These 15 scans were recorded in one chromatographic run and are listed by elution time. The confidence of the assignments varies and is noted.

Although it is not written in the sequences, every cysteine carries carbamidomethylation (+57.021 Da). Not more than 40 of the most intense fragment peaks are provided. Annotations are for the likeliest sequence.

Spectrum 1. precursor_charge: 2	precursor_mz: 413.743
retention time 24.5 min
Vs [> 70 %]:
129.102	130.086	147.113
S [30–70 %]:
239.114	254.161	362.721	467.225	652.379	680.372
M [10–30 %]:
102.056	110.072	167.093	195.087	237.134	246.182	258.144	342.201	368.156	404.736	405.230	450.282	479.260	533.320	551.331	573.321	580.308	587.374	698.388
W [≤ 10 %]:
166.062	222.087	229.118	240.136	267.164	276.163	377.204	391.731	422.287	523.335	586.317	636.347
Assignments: 147.11: y(1) +K | 246.18: y(2) +V | 587.37: y(5) +EVI | 362.72: y(6)++ +H | 239.11: b(2) +TH | 368.16: b(3) +E | 467.23: b(4) +V | 580.31: b(5) +I | 129.10: y(1)-H2O | 130.09: y(1)-NH3 | 404.74: precursor-NH3++ | 229.12: EV internal | 342.20: EVI internal | 479.26: HEVI internal | 102.06: imm. E | 110.07: imm. H
Top candidate: THEVIVK as its M+1 isotope - fairly high

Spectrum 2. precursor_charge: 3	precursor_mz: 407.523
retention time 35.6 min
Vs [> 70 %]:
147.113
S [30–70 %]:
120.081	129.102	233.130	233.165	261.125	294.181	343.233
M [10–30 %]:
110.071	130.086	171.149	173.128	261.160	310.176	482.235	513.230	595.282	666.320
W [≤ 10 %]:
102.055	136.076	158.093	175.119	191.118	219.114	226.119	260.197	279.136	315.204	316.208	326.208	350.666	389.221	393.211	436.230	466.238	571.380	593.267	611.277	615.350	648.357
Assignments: 175.12: y(1) +R | 482.24: y(4) +GYS | 611.28: y(5) +E | 513.23: b(5) | 158.09: y(1)-NH3 | 593.27: b(6)-NH3 | 102.06: imm. E | 136.08: imm. Y
Top candidate: N(+0.98)GKPDPEGYSR - fairly high

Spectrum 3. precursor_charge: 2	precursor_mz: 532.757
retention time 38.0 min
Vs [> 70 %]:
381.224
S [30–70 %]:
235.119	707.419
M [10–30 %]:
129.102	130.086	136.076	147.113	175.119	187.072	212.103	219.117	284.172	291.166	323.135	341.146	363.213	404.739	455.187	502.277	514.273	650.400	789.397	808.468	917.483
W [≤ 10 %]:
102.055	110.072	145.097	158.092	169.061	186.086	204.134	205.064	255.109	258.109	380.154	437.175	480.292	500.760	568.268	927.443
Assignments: 147.11: y(1) +K | 204.13: y(2) +G | 291.17: y(3) +S | 205.06: b(2) +M(+15.99)G | 129.10: y(1)-H2O | 130.09: y(1)-NH3 | 212.10: b(3)-CH4SO
Top candidate: M(+15.99)GAGNVDISGK - fairly high

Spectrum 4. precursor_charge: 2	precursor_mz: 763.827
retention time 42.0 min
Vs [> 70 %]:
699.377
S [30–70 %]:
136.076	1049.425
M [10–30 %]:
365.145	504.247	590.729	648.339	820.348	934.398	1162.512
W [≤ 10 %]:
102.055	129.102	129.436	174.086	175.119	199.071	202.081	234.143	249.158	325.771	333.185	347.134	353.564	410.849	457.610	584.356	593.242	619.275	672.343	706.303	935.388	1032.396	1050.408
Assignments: 175.12: y(1) +R | 333.19: y(3) +SA | 504.25: y(5) +GN | 619.28: y(6) +N(+0.98) | 706.30: y(7) +S | 820.35: y(8) +N | 934.40: y(9) +N | 1049.43: y(10) +D | 1162.51: y(11) +L | 202.08: b(2) +NS | 365.15: b(3) +Y | 1032.40: y(10)-NH3 | 347.13: b(3)-H2O | 174.09: a(2) | 136.08: imm. Y
Top candidate: NSYLDNNSN(+0.98)GNSAR - high

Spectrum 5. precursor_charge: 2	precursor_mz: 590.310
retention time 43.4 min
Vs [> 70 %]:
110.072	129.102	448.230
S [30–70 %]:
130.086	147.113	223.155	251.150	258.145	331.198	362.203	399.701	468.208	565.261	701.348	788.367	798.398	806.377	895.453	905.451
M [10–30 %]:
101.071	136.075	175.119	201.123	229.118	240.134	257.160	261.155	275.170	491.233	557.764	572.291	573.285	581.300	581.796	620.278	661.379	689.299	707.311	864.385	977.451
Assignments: 147.11: y(1) +K | 275.17: y(2) +Q | 661.38: y(6) | 331.20: y(6)++ | 895.45: y(8) +N(-17.03)H | 448.23: y(8)++ | 620.28: b(6) | 707.31: b(7) +S | 806.38: b(8) +V | 905.45: b(9) +V | 129.10: y(1)-H2O | 130.09: y(1)-NH3 | 258.15: y(2)-NH3 | 689.30: b(7)-H2O | 788.37: b(8)-H2O | 257.16: a(3) | 581.30: precursor-H2O++ | 581.80: precursor-NH3++ | 101.07: imm. Q | 110.07: imm. H
Top candidate: LNGN(-17.03)HTSVVQK - low; else LN(-17.03)GNHTSVVQK - very low
These differ only in where the modification sits.

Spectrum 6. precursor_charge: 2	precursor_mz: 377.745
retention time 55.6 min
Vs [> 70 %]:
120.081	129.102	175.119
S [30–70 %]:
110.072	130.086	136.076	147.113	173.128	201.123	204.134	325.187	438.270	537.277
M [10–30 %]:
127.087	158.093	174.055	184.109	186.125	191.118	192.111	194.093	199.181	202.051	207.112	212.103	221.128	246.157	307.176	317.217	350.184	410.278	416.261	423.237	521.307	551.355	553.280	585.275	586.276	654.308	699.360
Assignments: 147.11: y(1) +K | 204.13: y(2) +G | 317.22: y(3) +L | 212.10: b(2) +QT(-18.01) | 325.19: b(3) +L | 438.27: b(4) +I | 551.36: b(5) +L | 129.10: y(1)-H2O | 130.09: y(1)-NH3 | 186.13: y(2)-H2O | 194.09: b(2)-H2O | 307.18: b(3)-H2O | 184.11: a(2) | 410.28: a(4)
Top candidate: QT(-18.01)LILGK - fairly high

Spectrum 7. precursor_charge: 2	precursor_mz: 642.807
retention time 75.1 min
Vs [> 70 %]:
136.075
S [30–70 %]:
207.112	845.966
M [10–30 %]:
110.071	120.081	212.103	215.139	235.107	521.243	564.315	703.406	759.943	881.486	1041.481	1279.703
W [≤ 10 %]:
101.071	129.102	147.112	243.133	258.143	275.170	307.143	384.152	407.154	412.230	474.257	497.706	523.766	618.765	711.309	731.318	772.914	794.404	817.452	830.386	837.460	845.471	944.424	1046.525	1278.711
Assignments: 147.11: y(1) +K | 307.14: y(2) +C | 731.32: y(5) +NFY | 830.39: y(6) +V | 944.42: y(7) +N | 1041.48: y(8) +P | 521.24: y(8)++ | 243.13: b(2) +LE | 129.10: y(1)-H2O | 215.14: a(2) | 120.08: imm. F | 136.08: imm. Y
Top candidate: LEPNVNFYCK as its M+1 isotope - high

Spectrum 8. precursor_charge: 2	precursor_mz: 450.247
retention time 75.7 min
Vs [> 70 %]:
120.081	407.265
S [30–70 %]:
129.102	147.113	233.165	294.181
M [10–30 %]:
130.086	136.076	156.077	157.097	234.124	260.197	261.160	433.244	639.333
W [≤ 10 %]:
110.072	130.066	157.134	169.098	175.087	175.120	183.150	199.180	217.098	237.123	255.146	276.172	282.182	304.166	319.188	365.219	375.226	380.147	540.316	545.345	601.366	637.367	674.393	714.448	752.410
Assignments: 147.11: y(1) +K | 260.20: y(2) +L | 375.23: y(3) +D | 639.33: y(5) +YT | 752.41: y(6) +L | 261.16: b(2) +FL | 129.10: y(1)-H2O | 130.09: y(1)-NH3 | 233.17: a(2) | 380.15: YTD internal | 120.08: imm. F | 136.08: imm. Y
Top candidate: FLYTDLK - fairly high

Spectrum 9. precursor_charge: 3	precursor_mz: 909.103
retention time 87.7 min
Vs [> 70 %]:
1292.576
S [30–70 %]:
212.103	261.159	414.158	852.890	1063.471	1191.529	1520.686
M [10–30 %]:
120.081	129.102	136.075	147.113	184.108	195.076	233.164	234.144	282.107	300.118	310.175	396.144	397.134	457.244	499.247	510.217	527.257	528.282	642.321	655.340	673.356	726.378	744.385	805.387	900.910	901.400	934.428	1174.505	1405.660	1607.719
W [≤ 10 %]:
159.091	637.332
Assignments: 147.11: y(1) +K | 234.14: y(2) +S | 1063.47: y(18)++ | 261.16: b(2) +IF | 129.10: y(1)-H2O | 642.32: b(12)-NH3++ | 233.16: a(2) | 120.08: imm. F | 159.09: imm. W
Top candidate: IFIPEKPATSSEWQDQM(+15.99)CDIVSK - low

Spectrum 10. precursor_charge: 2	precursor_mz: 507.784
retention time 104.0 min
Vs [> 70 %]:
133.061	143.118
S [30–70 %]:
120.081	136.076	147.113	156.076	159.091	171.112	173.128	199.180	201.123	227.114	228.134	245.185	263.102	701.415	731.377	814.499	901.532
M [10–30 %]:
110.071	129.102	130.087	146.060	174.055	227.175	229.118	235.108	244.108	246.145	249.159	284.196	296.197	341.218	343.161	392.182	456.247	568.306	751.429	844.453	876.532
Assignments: 156.08: y(1) +H | 227.11: y(2) +A | 568.31: y(5) +DLL | 731.38: y(6) +Y | 844.45: y(7) +L | 171.11: b(2) +AV | 284.20: b(3) +L | 143.12: a(2) | 392.18: LYD internal | 110.07: imm. H | 136.08: imm. Y
Top candidate: AVLYDLLAH - high

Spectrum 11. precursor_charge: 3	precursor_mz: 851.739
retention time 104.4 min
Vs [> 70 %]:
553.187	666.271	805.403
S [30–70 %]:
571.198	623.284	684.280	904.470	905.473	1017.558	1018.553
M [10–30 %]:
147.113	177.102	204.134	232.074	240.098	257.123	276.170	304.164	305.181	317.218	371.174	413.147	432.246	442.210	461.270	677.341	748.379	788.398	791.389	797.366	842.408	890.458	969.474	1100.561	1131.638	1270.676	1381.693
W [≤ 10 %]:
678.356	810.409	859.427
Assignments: 147.11: y(1) +K | 791.39: y(8) | 890.46: y(9) +V
Top candidate: SWDNTGLLIDCSTAQVTTADANAK as its M+1 isotope - low

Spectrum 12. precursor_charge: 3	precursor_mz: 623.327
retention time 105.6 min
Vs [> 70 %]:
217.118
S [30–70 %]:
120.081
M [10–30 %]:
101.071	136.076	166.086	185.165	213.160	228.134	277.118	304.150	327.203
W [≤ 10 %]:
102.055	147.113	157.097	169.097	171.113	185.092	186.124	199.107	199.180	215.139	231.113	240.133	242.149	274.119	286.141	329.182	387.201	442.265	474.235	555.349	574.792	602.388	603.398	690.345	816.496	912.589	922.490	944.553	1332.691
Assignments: 147.11: y(1) +K | 228.13: b(2) +VQ | 442.27: b(4) +IT | 101.07: imm. Q | 102.06: imm. E | 120.08: imm. F
Top candidate: VQITRSFEATQ(+0.98)PVFDK as its M+1 isotope - very low; else VQITRSFEATQPVFDK as its M+2 isotope - very low
Deamidation and a 13C precursor both add about 1 Da.

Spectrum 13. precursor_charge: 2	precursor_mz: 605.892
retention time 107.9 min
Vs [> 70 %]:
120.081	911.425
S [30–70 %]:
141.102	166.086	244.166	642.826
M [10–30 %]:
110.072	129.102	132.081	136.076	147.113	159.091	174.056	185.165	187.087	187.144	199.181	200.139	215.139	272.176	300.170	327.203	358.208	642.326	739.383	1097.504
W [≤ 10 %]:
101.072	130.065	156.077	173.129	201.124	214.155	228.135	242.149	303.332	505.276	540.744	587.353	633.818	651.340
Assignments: 147.11: y(1) +K | 244.17: y(2) +P | 215.14: b(2) +TL | 129.10: y(1)-H2O | 187.14: a(2) | 101.07: imm. Q
Top candidate: TLLITQIIAPK - low

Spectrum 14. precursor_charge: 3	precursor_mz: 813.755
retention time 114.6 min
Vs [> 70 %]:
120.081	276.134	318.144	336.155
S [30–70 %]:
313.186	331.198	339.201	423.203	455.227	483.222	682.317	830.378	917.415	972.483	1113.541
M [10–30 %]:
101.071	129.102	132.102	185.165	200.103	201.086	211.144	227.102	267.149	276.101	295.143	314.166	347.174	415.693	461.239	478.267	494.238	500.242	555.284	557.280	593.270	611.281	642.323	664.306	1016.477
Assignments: 276.10: y(2) +PC | 830.38: y(7) | 415.69: y(7)++ | 917.42: y(8) +S | 1016.48: y(9) +V | 201.09: b(2) +AE | 314.17: b(3) +L | 972.48: b(9) | 101.07: imm. Q
Top candidate: AELSQLCAVPLQIVSPQSNKPC - fairly high

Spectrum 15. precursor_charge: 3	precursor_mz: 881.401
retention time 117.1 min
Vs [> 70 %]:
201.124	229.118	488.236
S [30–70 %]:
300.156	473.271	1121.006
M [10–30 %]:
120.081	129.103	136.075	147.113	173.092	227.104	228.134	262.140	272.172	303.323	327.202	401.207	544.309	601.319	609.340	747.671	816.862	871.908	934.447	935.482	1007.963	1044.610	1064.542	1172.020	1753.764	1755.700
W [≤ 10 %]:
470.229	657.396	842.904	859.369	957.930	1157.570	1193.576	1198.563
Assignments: 147.11: y(1) +K | 262.14: y(2) +D | 488.24: y(4) +PE | 601.32: y(5) +L | 1007.96: y(16)++ | 1121.01: y(18)++ +PE | 229.12: b(2) +DI | 300.16: b(3) +A | 401.21: b(4) +T | 129.10: y(1)-H2O | 470.23: y(4)-H2O | 201.12: a(2) | 173.09: AT internal | 227.10: PE internal | 120.08: imm. F | 136.08: imm. Y
Top candidate: DIATPETDDSIYDRDWFLPEDK as its M+1 isotope - fairly high

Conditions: Proteins were cut into peptides with trypsin. The method of fragmentation was HCD.